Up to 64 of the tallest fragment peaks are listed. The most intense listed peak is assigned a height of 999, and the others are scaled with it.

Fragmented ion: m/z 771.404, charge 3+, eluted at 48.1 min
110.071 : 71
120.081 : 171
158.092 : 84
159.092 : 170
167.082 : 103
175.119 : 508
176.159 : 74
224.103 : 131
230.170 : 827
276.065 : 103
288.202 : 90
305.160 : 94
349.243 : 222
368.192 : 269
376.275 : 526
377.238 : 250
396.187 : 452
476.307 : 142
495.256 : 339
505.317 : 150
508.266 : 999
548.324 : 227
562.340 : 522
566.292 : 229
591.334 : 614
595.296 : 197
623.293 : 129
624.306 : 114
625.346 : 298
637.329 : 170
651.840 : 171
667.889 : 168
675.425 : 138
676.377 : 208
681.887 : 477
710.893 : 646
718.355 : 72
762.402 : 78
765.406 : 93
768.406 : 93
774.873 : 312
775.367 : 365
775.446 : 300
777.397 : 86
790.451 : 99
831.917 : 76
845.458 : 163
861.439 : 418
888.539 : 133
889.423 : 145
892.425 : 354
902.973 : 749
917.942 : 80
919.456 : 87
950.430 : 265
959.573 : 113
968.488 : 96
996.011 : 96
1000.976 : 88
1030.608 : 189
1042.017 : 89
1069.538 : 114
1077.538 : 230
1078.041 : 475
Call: [TMT6plex]-FVDGEDK[TMT6plex]LPTEDWFR
Est. probability: 99%
Other possibilities: -
Elemental formula: C101[13C]8H160N22[15N]2O31; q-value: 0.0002; Protein: Uncharacterized protein (DQK91_06875, A0A6P1ZLS8); Position in protein: 89-103; Taxon: Oceanidesulfovibrio marinus; Observed mass: 2311.190 Da; Order not fixed by the main ion series: G4-E5, P9-E11
Fragment matches: [(120.081, "immonium F"), (158.092, "y1-NH3"), (159.092, "immonium W"), (175.119, "y1"), (230.170, "whole tag"), (305.160, "y2-NH3"), (349.243, "a1"), (377.238, "b1"), (476.307, "b2"), (508.266, "y3"), (591.334, "b3"), (623.293, "y4"), (625.346, "b7++"), (681.887, "b8++"), (710.893, "y9++"), (765.406, "precursor-H2O+++"), (768.406, "y10++"), (777.397, "b5"), (845.458, "b11++"), (861.439, "y12++"), (892.425, "b6"), (902.973, "b12++"), (950.430, "y7"), (968.488, "y14++"), (996.011, "b13++"), (1069.538, "b14++")]

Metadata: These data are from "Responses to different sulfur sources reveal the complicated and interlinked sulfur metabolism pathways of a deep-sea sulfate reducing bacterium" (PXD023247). Sample: Oceanidesulfovibrio marinus. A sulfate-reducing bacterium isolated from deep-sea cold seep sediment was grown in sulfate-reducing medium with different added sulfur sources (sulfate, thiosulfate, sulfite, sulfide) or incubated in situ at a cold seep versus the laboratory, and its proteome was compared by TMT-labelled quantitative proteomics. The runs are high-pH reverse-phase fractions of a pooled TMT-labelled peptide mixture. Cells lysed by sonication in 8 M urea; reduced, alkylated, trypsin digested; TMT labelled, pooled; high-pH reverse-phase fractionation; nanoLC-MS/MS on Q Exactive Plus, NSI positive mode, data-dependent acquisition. The sample: run type: fraction series; strain: CS1; material: cells. Enzymatic digestion was performed using trypsin. Instrument = Q Exactive Plus; fragmentation = HCD.